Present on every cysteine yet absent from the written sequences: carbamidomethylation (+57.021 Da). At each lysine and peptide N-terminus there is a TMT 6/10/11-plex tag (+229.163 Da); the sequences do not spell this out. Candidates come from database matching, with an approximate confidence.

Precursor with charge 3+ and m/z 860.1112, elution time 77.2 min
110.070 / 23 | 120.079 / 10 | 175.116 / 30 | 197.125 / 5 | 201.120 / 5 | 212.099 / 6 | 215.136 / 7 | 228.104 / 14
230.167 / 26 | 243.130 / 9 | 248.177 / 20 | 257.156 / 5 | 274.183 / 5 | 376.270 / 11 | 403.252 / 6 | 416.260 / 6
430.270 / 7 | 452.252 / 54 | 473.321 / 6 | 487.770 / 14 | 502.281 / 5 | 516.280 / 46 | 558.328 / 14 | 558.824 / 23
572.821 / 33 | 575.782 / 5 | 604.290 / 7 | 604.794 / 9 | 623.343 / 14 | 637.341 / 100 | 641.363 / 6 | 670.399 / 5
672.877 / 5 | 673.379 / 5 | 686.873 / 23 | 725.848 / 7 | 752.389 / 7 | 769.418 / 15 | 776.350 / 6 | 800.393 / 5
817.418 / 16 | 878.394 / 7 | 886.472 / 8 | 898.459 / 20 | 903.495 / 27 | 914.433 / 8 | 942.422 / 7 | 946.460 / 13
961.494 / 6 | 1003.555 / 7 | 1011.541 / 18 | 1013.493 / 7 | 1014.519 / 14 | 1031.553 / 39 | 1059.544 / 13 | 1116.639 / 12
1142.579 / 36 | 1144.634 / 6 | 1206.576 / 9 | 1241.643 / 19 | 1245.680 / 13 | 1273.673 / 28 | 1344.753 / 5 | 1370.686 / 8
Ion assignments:
637.341 → b10++
452.252 → b6++
516.280 → b8++
1031.553 → b8
1142.579 → y10-CH4SO
572.821 → b9++
175.116 → y1
1273.673 → b10
903.495 → b6
230.167 → tag ion
686.873 → b11++
1241.643 → y11-CH4SO
817.418 → y7
1014.519 → b8-NH3
558.328 → y5
487.770 → b7++
1059.544 → y9
1245.680 → a10
946.460 → y8
1116.639 → a9
1206.576 → y10
243.130 → LE internal
886.472 → b6-NH3
1370.686 → y12-CH4SO
1003.555 → a8
430.270 → y4
215.136 → TI internal
1144.634 → b9
800.393 → y7-NH3
670.399 → b4-NH3
197.125 → TI-H2O internal
257.156 → y2-NH3
274.183 → y2
Rank 1: RSTITDAGLEVM(ox)LEQMQGVVR
How sure: very strong
Precursor mass error: -13.2 ppm | Share of listed intensity explained: 69% | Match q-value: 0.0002 | Source protein: F-box/LRR-repeat protein 16 (Fbxl16, A2RT62) | Location: 202-222 | Neutral mass: 2577.312 Da

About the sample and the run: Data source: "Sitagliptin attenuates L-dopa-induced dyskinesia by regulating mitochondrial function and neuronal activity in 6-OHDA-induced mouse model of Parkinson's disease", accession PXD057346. The sample material stems from Mus musculus. Sample details: run type: fraction series; material: striatum; mixed conditions: vehicle + L-dopa and sitagliptin + L-dopa; fraction: fraction 11. The proteins underwent trypsin digestion. Measured on Orbitrap Exploris 240 (HCD).